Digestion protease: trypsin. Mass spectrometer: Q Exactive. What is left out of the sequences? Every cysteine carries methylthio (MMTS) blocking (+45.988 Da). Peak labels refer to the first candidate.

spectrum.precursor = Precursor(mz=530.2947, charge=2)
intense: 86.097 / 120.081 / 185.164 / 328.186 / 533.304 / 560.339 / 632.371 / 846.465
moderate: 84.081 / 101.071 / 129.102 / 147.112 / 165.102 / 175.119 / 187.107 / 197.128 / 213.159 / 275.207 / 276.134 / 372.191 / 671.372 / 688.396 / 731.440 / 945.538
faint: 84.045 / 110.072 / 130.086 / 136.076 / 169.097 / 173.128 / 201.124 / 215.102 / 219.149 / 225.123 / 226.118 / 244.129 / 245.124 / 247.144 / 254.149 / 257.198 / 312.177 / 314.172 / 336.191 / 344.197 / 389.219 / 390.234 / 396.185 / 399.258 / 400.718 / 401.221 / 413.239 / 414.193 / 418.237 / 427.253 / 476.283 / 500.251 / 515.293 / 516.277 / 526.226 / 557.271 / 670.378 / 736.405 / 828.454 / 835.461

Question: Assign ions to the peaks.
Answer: {"y1 +K": 147.11, "y2 +K": 275.21, "y3 +D": 390.23, "y5 +GI": 560.34, "y6 +Q": 688.40, "y7 +F": 835.46, "y7 2+": 418.24, "b2 +[-17.0265]-QL": 225.12, "b3 +F": 372.19, "b4 +Q": 500.25, "b5 +G": 557.27, "y1-H2O": 129.10, "y1-NH3": 130.09, "y2-H2O": 257.20, "y6-NH3": 671.37, "y6-NH3 2+": 336.19, "a1": 84.05, "a2": 197.13, "a3": 344.20, "internal DK": 244.13, "internal FQ": 276.13, "internal LFQ": 389.22, "imm. K-NH3": 84.08, "imm. L/I": 86.10, "imm. Q": 101.07, "imm. F": 120.08}

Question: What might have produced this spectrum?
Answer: [-17.0265]-QLFQGIDKK
Match probability: 99%

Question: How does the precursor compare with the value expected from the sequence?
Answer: Theoretical m/z = 530.2953, thus error = -1.1 ppm.

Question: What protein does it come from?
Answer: Uncharacterized protein YMR160W (YMR160W, Q03823), residues 422 to 430.

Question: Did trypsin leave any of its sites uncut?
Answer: 1, C-terminal to K8.